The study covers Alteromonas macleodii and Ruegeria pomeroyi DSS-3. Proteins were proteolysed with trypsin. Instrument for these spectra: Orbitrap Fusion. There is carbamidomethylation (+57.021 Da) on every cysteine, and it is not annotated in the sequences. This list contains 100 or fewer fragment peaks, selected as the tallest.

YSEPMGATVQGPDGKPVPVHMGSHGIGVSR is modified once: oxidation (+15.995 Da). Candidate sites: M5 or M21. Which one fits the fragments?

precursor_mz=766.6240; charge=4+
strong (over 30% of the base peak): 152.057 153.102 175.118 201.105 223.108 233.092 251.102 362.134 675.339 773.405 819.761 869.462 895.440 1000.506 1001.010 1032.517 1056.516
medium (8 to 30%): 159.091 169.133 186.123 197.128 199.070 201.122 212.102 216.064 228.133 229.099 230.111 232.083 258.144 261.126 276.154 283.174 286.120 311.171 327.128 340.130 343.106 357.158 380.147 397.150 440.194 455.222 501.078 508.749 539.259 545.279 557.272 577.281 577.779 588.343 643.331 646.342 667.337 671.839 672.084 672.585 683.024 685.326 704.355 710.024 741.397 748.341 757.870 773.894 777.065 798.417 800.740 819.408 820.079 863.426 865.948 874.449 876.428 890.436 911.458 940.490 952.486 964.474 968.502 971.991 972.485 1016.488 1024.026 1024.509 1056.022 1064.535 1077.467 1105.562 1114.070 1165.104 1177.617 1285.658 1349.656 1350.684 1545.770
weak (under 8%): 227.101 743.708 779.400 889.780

The modification must be on M21, not on M5, to fit y13²⁺ at 675.339, y15²⁺ at 773.405 and y25³⁺ at 819.408. The peptide is YSEPMGATVQGPDGKPVPVHM[+15.9949]GSHGIGVSR; the site is M21.

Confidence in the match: 0.99
Ions assigned: 175.12: y1 | 212.10: int(GAT-H2O) | 223.11: a2 | 228.13: int(GIG) | 230.11: int(GAT) | 233.09: b2-H2O | 251.10: b2 | 283.17: int(GKP) | 286.12: int(PMG) | 327.13: int(GPDG) | 357.16: int(PMGA) | 362.13: b3-H2O | 380.15: b3 | 508.75: y10²⁺ | 545.28: y11-CH4SO²⁺ | 557.27: int(PMGATV) | 577.28: y11²⁺ | 577.78: y11²⁺ isotope | 588.34: y6 | 667.34: y20³⁺ | 671.84: y27⁴⁺ | 672.08: y27⁴⁺ isotope | 675.34: y13²⁺ | 710.02: y21³⁺ | 741.40: y15-CH4SO²⁺ | 773.41: y15²⁺ | 819.41: y25³⁺ | 865.95: y17²⁺ | 869.46: y9 | 895.44: y27³⁺ | 952.49: y10-CH4SO | 968.50: y20-CH4SO²⁺ | 971.99: y19²⁺ | 972.49: y19²⁺ isotope | 1000.51: y20²⁺ | 1001.01: y20²⁺ isotope | 1016.49: y10 | 1024.51: b20²⁺ | 1056.02: y21-NH3²⁺ | 1056.52: y21-NH3²⁺ isotope | 1064.54: y21²⁺ | 1105.56: y22-NH3²⁺ | 1114.07: y22²⁺ | 1285.66: y26-NH3²⁺ | 1349.66: y13 | 1545.77: y15